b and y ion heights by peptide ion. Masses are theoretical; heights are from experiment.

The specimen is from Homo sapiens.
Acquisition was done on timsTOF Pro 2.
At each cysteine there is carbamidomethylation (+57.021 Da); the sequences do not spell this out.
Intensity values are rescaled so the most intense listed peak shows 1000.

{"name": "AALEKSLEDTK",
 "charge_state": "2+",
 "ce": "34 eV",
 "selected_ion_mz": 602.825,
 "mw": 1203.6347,
 "masses": [248.1605, 256.1656, 363.1874, 385.2082, 492.2300, 600.3351, 605.3141, 692.3461, 820.4411, 842.4618, 949.4836, 957.4888, 1058.5364, 1062.5677, 1133.6049],
 "heights": [345, 508, 463, 966, 622, 294, 819, 848, 1000, 367, 853, 429, 186, 249, 136],
 "ann": ["y2", "b3", "y3", "b4", "y4", "b6", "y5", "y6", "y7", "b8", "y8", "b9", "b10", "y9", "y10"]}

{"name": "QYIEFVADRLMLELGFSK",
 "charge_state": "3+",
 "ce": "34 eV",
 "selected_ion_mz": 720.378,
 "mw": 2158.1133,
 "masses": [292.1292, 381.2133, 405.2133, 534.2559, 551.3188, 654.8527, 680.3614, 690.3712, 739.9054, 793.4454, 813.4396, 877.9609, 924.4859, 934.5029, 1016.0346],
 "heights": [370, 266, 318, 335, 353, 399, 382, 266, 792, 353, 220, 1000, 330, 711, 133],
 "ann": ["b2", "y3", "b3", "b4", "y5", "y11^2", "y6", "y12^2", "y13^2", "y7", "y14^2", "y15^2", "y8", "y16^2", "y17^2"]}

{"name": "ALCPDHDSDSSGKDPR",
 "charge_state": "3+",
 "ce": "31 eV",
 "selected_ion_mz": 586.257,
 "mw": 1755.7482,
 "masses": [272.1717, 345.1591, 387.1987, 515.2936, 532.2361, 572.3151, 600.7656, 658.2791, 659.3471, 694.2977, 706.8055, 743.2992, 746.3792, 786.8208, 861.4061, 948.4381, 1011.3836, 1063.4651, 1098.4156, 1200.5239, 1315.5509],
 "heights": [1000, 364, 245, 176, 218, 239, 337, 236, 27, 33, 155, 263, 170, 212, 146, 107, 215, 469, 233, 146, 131],
 "ann": ["y2", "b3", "y3", "y4", "y10^2", "y5", "y11^2", "y12^2", "y6", "b6", "y13^2", "b14^2", "y7", "y14^2", "y8", "y9", "b9", "y10", "b10", "y11", "y12"]}

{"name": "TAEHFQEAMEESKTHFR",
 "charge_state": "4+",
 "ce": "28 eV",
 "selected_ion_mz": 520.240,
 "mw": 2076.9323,
 "masses": [280.6506, 322.1874, 388.2141, 439.1936, 452.7354, 457.7038, 459.2463, 517.2567, 523.2240, 560.2939, 582.7770, 586.2620, 618.2955, 682.8168, 688.3889, 714.3206, 775.4210, 820.3803, 843.3632, 888.9097, 904.4636, 914.4003, 1033.5061, 1045.4408, 1235.5837, 1364.6263],
 "heights": [42, 335, 316, 208, 292, 151, 1000, 401, 90, 425, 354, 292, 241, 203, 656, 208, 425, 585, 292, 439, 52, 127, 99, 175, 99, 231],
 "ann": ["y4^2", "y2", "y6^2", "b4", "y7^2", "b8^2", "y3", "y8^2", "b9^2", "y4", "y9^2", "b5", "y10^2", "y11^2", "y5", "b6", "y6", "y13^2", "b7", "y14^2", "y7", "b8", "y8", "b9", "y10", "y11"]}

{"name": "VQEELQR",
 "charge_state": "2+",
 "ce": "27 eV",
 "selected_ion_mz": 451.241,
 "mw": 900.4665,
 "masses": [228.1343, 303.1775, 416.2616, 545.3042, 599.3035, 674.3468, 802.4053],
 "heights": [85, 60, 137, 324, 97, 1000, 281],
 "ann": ["b2", "y2", "y3", "y4", "b5", "y5", "y6"]}

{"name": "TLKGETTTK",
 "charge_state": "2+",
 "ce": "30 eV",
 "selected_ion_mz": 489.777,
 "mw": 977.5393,
 "masses": [248.1605, 349.2082, 450.2558, 529.2980, 579.2985, 630.3457, 636.3199, 731.3934, 764.4149, 877.4989],
 "heights": [119, 138, 55, 49, 160, 277, 624, 80, 1000, 78],
 "ann": ["y2", "y3", "y4", "b5", "y5", "b6", "y6", "b7", "y7", "y8"]}

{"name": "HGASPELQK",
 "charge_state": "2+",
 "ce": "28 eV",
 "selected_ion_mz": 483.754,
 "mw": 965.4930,
 "masses": [266.1248, 353.1568, 388.2554, 579.2521, 614.3508, 692.3362, 701.3828, 772.4199, 820.3948, 829.4414],
 "heights": [624, 935, 412, 1000, 235, 506, 506, 341, 359, 670],
 "ann": ["b3", "b4", "y3", "b6", "y5", "b7", "y6", "y7", "b8", "y8"]}